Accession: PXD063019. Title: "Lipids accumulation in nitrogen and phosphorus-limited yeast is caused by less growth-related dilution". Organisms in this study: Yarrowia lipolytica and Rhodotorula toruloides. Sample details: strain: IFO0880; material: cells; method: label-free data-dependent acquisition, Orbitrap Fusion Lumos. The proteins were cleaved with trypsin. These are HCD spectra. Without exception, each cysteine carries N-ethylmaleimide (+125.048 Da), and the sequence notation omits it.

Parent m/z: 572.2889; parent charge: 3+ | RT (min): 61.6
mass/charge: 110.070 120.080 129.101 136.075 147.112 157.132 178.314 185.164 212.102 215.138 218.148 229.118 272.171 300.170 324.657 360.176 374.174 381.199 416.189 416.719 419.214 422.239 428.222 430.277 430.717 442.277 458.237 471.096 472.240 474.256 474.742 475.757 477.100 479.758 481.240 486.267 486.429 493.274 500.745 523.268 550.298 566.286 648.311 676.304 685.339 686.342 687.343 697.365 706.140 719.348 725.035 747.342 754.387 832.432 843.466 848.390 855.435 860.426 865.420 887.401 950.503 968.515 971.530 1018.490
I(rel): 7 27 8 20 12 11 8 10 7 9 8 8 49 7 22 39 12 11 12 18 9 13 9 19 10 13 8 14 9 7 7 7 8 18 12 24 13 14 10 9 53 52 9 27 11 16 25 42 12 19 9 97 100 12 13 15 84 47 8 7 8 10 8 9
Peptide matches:
#1 GSRDPYALTGFGAGFAK [99%]
Elemental formula: C78H115N21O23; Calculated mass: 1713.8475 Da; Precursor error: -1.5 ppm; Explained intensity: 62%; Bonds covered: 11 of 16; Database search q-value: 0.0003
Marked peaks: {"F immonium": 120.080, "y1-H2O": 129.101, "Y immonium": 136.075, "y1": 147.112, "internal LT": 215.138, "y2": 218.148, "b7 2+": 374.174, "b4": 416.189, "y9-H2O 2+": 419.214, "y4": 422.239, "y9 2+": 428.222, "b8 2+": 430.717, "b9-H2O 2+": 472.240, "y10-H2O 2+": 475.757, "b9 2+": 481.240, "y5": 493.274, "b10-H2O 2+": 500.745, "y6": 550.298, "precursor-H2O 3+": 566.286, "a6": 648.311, "b6": 676.304, "y7": 697.365, "a7": 719.348, "b7": 747.342, "y8": 754.387, "a8": 832.432, "y9": 855.435, "b8": 860.426, "y10-H2O": 950.503, "y10": 968.515, "b10": 1018.490}